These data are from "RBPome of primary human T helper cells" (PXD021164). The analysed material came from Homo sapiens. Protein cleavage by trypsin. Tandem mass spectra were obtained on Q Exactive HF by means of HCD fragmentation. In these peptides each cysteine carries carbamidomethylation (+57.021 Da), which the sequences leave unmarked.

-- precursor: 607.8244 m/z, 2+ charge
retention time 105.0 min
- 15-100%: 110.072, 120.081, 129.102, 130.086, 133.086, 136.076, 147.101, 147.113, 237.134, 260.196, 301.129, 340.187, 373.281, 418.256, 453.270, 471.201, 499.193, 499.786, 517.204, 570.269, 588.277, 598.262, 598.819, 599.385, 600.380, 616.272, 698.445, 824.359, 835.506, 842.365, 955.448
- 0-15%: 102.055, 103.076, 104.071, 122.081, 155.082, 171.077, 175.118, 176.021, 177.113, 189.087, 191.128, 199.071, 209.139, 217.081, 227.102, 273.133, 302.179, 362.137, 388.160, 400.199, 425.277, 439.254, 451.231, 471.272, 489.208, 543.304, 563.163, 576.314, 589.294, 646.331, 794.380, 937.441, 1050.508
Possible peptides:
  ESYHVPELIK (confident, 99%)
Mods: none; Formula: C56H87N13O17; Monoisotopic mass: 1213.6343 Da; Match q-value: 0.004; From protein: Leucine-rich PPR motif-containing protein, mitochondrial (LRPPRC, P42704); Position in protein: 631-640; Neutral mass: 1213.634 Da
Peaks accounted for: 102.06 is a1, 110.07 is imm(H), 129.10 is y1-H2O, 130.09 is y1-NH3, 136.08 is imm(Y), 147.11 is y1, 189.09 is a2, 199.07 is b2-H2O, 209.14 is int(HV-CO), 217.08 is b2, 227.10 is int(PE), 237.13 is int(HV), 260.20 is y2, 273.13 is int(YH-CO), 301.13 is int(YH), 340.19 is int(PEL), 362.14 is b3-H2O, 373.28 is y3, 388.16 is int(SYH), 400.20 is int(YHV), 418.26 is y7 2+, 439.25 is int(VPEL), 453.27 is int(PELI), 489.21 is a4, 499.19 is b4-H2O, 499.79 is y8 2+, 517.20 is b4, 543.30 is y9 2+, 588.28 is a5, 598.26 is b5-H2O, 598.82 is precursor-H2O 2+, 616.27 is b5, 698.45 is y6, 824.36 is b7-H2O, 835.51 is y7, 842.37 is b7, 937.44 is b8-H2O, 955.45 is b8